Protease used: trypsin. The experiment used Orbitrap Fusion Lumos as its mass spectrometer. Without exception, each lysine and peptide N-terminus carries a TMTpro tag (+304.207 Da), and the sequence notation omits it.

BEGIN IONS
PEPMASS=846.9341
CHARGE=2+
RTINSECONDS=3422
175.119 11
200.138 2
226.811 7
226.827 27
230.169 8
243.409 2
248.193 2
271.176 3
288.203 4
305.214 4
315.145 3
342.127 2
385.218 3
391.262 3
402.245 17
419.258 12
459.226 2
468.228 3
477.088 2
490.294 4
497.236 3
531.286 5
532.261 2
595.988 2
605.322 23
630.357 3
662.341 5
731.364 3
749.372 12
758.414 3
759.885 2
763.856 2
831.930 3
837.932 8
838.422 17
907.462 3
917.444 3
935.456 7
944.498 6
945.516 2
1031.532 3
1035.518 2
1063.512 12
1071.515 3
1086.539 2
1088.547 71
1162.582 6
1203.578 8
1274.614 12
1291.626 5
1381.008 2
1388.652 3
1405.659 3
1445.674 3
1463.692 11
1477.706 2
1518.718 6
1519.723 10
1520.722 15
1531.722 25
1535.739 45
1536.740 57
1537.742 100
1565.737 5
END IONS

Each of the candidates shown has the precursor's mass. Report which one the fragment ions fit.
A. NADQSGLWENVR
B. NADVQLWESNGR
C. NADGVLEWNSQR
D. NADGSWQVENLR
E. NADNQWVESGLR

D
Series b and y, matched ions: 7 for A, 8 for B, 9 for C, 21 for D and 9 for E.

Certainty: 0.99
Fragment annotation: 175.119 [y1] | 288.203 [y2] | 402.245 [y3] | 531.286 [y4] | 630.357 [y5] | 758.414 [y6] | 944.498 [y7] | 1031.532 [y8] | 1088.547 [y9] | 1203.578 [y10] | 1274.614 [y11] | 419.258 [b1] | 490.294 [b2] | 605.322 [b3] | 662.341 [b4] | 749.372 [b5] | 935.456 [b6] | 1063.512 [b7] | 1162.582 [b8] | 1291.626 [b9] | 1405.659 [b10] | 271.176 [y2-NH3] | 385.218 [y3-NH3] | 1071.515 [y9-NH3] | 731.364 [b5-H2O] | 917.444 [b6-H2O] | 1388.652 [b10-NH3] | 391.262 [a1] | 907.462 [a6] | 1035.518 [a7] | 837.932 [p-H2O 2+] | 838.422 [p-NH3 2+] | 315.145 [internal WQ] | 305.214 [whole tag]